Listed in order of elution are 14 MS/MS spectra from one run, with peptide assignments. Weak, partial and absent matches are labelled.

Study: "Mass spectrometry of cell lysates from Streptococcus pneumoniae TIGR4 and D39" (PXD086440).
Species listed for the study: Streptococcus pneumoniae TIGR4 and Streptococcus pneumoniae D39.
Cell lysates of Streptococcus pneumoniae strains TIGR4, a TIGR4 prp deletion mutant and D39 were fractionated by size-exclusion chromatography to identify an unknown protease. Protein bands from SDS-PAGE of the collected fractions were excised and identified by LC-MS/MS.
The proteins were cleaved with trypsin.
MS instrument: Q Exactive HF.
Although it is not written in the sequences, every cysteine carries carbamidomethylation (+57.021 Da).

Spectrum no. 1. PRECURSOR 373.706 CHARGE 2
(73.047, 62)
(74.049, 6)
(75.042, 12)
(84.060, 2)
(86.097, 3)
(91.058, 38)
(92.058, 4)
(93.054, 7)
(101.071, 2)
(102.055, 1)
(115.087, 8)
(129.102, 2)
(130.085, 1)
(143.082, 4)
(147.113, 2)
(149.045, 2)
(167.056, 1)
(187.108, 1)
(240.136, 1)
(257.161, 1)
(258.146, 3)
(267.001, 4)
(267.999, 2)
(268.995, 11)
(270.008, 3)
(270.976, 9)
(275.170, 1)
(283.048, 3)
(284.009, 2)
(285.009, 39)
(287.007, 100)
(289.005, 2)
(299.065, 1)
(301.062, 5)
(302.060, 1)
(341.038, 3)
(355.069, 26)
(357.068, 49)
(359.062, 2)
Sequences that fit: unidentified

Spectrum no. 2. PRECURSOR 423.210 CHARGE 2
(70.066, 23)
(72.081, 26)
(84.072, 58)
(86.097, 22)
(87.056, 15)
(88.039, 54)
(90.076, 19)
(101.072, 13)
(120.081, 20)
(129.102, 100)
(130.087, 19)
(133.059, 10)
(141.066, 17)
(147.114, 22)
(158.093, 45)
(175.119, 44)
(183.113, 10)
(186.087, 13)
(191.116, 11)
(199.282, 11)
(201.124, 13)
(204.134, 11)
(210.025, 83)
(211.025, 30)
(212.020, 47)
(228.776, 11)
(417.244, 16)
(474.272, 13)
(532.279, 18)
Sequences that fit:
* NAQDLER	55%
What each peak is: {"y1": 175.119, "y3": 417.244, "y4": 532.279, "b2": 186.087, "a1": 87.056, "a2": 158.093, "immonium L/I": 86.097, "immonium D": 88.039, "immonium Q": 101.072}

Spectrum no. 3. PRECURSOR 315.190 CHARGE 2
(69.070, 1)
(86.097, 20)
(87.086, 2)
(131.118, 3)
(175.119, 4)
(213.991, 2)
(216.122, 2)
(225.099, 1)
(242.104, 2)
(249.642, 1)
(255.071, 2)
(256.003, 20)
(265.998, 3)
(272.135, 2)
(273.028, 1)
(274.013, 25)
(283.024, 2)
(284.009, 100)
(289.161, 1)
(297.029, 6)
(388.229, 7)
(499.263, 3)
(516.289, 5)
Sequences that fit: no peptide assigned

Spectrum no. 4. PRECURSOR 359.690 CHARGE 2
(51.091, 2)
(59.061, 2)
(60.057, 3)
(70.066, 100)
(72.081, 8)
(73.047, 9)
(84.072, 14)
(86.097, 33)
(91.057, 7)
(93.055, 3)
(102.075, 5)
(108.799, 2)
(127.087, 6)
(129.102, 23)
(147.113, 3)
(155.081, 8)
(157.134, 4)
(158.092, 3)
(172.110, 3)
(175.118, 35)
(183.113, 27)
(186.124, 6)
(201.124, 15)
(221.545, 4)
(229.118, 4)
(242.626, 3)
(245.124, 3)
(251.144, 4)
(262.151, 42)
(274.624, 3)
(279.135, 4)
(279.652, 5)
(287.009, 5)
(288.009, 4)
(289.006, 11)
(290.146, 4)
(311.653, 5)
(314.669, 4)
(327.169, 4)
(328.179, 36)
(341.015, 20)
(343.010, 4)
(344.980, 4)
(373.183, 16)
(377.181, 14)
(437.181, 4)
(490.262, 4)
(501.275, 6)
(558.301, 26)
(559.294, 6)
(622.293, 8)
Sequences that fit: not identified

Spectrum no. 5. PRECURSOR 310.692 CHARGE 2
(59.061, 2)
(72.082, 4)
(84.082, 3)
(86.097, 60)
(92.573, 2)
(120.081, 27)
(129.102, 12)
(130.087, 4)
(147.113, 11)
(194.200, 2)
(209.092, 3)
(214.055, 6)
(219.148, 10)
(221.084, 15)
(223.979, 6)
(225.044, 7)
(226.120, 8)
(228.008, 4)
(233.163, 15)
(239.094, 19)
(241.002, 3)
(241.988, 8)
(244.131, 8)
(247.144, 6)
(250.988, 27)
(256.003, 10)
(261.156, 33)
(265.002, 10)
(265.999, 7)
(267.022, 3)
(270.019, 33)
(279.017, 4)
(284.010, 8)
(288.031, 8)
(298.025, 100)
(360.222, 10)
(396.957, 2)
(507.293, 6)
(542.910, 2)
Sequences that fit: unassigned

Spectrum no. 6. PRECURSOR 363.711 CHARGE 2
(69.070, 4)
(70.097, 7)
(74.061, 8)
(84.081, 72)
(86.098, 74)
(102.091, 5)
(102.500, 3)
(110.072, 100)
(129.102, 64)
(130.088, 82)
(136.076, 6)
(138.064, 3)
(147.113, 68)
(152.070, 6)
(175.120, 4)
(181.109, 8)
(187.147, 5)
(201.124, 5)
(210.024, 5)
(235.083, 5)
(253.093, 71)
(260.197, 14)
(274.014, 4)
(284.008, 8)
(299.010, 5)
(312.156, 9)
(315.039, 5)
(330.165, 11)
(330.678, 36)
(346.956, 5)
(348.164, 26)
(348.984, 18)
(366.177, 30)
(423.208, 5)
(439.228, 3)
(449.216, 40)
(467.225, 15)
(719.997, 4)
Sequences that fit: no peptide assigned

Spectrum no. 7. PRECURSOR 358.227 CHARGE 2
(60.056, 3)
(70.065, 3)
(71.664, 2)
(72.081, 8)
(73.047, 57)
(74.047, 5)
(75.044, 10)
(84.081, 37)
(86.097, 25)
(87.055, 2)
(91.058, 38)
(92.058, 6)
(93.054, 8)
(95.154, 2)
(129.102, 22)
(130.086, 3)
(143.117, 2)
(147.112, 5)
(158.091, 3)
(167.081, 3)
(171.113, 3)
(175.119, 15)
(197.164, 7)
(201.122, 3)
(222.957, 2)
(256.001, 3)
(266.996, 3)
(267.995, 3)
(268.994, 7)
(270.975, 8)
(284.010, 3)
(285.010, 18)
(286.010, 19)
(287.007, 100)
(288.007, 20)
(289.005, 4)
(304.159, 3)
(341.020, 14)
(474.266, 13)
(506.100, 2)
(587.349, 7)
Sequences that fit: unidentified

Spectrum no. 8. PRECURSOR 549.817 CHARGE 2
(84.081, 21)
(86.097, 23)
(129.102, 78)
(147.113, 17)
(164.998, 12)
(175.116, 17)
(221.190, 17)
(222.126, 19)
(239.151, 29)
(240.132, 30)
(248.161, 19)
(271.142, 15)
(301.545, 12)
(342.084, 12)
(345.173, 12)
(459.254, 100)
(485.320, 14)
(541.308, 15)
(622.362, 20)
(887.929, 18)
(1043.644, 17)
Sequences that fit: unknown

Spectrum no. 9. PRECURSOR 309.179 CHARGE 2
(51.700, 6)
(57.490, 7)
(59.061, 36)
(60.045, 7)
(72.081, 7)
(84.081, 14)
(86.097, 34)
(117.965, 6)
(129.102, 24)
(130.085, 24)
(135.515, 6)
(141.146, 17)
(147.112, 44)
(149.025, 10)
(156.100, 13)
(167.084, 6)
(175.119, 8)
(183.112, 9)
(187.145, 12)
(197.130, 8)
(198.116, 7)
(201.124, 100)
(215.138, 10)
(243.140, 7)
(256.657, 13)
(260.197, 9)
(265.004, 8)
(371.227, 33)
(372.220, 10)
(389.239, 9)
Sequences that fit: unidentified

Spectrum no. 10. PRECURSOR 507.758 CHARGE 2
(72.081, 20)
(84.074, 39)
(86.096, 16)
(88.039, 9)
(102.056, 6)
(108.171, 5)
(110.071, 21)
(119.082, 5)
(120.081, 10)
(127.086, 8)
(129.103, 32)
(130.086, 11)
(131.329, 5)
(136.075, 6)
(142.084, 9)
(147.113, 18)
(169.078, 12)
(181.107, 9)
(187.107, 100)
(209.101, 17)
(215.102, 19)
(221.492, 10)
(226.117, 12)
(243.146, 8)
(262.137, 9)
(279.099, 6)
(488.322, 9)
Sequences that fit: none found

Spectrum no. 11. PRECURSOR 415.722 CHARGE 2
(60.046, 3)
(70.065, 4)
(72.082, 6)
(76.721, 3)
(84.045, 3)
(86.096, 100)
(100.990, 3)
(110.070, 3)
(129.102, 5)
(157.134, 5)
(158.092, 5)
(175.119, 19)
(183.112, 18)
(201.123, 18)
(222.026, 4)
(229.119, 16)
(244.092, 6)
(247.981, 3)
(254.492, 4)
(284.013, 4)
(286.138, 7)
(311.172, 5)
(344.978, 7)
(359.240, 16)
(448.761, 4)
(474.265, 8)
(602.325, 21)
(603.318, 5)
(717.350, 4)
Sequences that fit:
* LDLANER	30%
* LDQIGER	25%
What each peak is, assuming the first: {"y1": 175.119, "y5": 602.325, "y6": 717.350, "b2": 229.119, "y1-17": 158.092, "a2": 201.123, "int NE": 244.092, "immonium E-18": 84.045, "immonium L/I": 86.096}

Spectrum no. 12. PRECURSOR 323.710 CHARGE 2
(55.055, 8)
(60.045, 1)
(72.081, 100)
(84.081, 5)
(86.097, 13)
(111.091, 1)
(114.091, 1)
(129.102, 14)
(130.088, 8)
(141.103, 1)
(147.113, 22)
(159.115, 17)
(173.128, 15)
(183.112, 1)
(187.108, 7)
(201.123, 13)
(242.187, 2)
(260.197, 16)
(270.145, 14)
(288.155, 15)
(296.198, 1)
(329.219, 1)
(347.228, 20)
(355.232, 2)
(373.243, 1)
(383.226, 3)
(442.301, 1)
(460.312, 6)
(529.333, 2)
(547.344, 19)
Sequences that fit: no reliable match

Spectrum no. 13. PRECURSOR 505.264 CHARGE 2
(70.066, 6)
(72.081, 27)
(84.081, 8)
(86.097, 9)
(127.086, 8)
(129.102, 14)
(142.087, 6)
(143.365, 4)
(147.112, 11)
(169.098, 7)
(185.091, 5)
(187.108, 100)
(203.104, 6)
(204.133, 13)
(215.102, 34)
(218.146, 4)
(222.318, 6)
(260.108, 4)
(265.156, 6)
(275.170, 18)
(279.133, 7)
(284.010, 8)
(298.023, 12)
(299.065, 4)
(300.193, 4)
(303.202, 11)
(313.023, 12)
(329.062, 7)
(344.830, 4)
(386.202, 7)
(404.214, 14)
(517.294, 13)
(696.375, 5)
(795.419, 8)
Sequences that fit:
* VDELYTAAK	35%
What each peak is: {"y1": 147.112, "y2": 218.146, "y7": 795.419, "b2": 215.102, "y1-18": 129.102, "a2": 187.108, "immonium V": 72.081, "immonium K-17": 84.081, "immonium L/I": 86.097}

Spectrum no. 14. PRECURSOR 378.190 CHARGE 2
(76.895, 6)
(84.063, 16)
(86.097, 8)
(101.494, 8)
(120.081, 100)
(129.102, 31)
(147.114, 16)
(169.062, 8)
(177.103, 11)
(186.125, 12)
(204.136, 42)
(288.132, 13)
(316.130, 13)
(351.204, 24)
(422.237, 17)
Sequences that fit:
* EGFAFGK	90%
Modifications: none | Protein's organism: Streptococcus pneumoniae
What each peak is: {"y1": 147.114, "y2": 204.136, "y3": 351.204, "y4": 422.237, "y1-18": 129.102, "y2-18": 186.125, "b2-18": 169.062, "b3-18": 316.130, "immonium F": 120.081}